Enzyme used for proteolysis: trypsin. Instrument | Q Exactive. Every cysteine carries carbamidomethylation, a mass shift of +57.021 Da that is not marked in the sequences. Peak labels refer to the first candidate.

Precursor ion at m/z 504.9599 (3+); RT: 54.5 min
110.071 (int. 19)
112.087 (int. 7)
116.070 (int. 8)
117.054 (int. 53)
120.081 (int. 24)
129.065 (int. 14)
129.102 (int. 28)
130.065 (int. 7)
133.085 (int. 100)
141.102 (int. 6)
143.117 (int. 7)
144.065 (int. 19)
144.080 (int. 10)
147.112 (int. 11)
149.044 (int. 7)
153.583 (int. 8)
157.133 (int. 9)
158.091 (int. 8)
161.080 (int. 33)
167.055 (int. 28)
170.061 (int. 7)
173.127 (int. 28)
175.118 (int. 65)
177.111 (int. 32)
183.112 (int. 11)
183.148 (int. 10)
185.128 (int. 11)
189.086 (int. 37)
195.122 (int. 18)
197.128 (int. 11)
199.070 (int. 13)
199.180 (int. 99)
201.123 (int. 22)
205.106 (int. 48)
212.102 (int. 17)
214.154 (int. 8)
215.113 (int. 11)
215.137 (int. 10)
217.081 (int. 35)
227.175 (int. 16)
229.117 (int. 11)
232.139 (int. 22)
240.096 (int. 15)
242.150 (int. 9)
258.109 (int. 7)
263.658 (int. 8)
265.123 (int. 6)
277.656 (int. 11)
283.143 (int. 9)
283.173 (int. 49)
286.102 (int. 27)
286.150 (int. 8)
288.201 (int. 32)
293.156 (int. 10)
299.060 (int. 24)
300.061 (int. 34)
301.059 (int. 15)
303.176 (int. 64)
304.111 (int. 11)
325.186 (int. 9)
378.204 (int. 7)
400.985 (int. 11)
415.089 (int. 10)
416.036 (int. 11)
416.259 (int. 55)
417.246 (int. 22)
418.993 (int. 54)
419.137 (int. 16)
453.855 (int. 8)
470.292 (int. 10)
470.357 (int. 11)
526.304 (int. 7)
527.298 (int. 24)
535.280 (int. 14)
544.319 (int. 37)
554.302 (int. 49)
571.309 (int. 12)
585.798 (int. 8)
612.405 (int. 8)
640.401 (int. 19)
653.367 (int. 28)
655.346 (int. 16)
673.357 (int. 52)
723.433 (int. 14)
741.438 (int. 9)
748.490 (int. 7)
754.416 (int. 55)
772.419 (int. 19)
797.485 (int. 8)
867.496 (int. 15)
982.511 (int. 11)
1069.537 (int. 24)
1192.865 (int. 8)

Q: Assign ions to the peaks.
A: 175.118 y1 | 232.139 y2 | 303.176 y3 | 416.259 y4 | 544.319 y5 | 673.357 y6 | 772.419 y7 | 470.292 b4 | 640.401 b6 | 741.438 b7 | 158.091 y1-NH3 | 215.113 y2-NH3 | 286.150 y3-NH3 | 527.298 y5-NH3 | 655.346 y6-H2O | 754.416 y7-H2O | 378.204 y7-NH3²⁺ | 723.433 b7-H2O | 612.405 a6 | 242.150 internal LAG | 112.087 immonium R-NH3

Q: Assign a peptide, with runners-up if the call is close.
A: KVLEGITVEQLAGR [very high, 99%]

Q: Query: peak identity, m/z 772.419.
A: The identity of the m/z 772.419 peak is y7: the last 7 residues (VEQLAGR), charge 1+.

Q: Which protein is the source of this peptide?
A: Putative HTH-type transcriptional regulator, rrf2 family (NITMOv2_0333, A0A0K2G719), residues 122 to 135.